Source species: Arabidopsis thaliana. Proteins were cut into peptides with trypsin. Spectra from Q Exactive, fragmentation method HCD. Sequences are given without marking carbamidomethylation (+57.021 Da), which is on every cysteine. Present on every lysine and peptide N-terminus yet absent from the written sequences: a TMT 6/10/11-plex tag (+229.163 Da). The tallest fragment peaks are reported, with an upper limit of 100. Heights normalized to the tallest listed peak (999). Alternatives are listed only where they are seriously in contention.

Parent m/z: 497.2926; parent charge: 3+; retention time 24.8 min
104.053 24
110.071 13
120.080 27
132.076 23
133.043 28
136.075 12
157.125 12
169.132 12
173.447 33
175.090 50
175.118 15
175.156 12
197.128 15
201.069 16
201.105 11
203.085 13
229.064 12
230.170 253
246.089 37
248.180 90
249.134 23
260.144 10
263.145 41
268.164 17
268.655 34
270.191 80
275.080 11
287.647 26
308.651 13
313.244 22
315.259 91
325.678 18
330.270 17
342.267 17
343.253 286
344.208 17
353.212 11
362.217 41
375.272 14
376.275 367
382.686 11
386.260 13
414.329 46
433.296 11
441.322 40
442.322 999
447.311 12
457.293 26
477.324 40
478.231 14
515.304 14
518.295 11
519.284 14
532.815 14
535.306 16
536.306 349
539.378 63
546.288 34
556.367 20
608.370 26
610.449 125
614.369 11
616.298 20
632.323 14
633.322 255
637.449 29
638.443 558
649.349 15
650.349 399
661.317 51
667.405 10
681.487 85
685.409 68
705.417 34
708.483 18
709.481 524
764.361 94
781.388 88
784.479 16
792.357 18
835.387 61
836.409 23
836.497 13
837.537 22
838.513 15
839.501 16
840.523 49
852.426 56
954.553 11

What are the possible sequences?
* IVPVAMNCK: 0.99

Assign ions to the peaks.
376.275 y(1)+, 536.306 y(2)+, 268.655 y(2)++, 650.349 y(3)+, 325.678 y(3)++, 781.388 y(4)+, 852.426 y(5)+, 343.253 b(1)+, 442.322 b(2)+, 539.378 b(3)+, 638.443 b(4)+, 709.481 b(5)+, 840.523 b(6)+, 518.295 y(2)-H2O+, 519.284 y(2)-NH3+, 260.144 y(2)-NH3++, 633.322 y(3)-NH3+, 764.361 y(4)-NH3+, 382.686 y(4)-NH3++, 315.259 a(1)+, 414.329 a(2)+, 610.449 a(4)+, 681.487 a(5)+, 169.132 internal-VP-CO, 175.090 internal-AM-CO, 197.128 internal-VP, 203.085 internal-AM, 246.089 internal-MN, 268.164 internal-PVA, 275.080 internal-NC, 104.053 imm M, 133.043 imm C(cam), 230.170 whole tag

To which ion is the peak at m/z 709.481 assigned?
The peak at m/z 709.481 belongs to b(5)+, i.e. the first 5 residues (IVPVA), charge 1+.